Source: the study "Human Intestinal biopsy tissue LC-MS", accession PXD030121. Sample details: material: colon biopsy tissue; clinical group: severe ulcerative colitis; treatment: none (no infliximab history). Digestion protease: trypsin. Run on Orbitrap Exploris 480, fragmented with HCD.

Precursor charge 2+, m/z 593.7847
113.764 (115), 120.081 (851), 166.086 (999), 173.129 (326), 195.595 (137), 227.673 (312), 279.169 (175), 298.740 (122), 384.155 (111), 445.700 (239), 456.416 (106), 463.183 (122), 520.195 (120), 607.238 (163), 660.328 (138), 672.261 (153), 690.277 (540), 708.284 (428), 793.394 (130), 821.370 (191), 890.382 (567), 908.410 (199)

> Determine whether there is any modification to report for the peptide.
Negative.

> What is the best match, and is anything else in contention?
DPYSGSTISLF [firm]

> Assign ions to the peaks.
120.081	immonium F
166.086	y1
279.169	y2
463.183	b4
520.195	b5
607.238	b6
690.277	b7-H2O
708.284	b7
821.370	b8
890.382	b9-H2O
908.410	b9

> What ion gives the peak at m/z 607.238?
That peak, m/z 607.238, is b6: the first 6 residues (DPYSGS), charge 1+.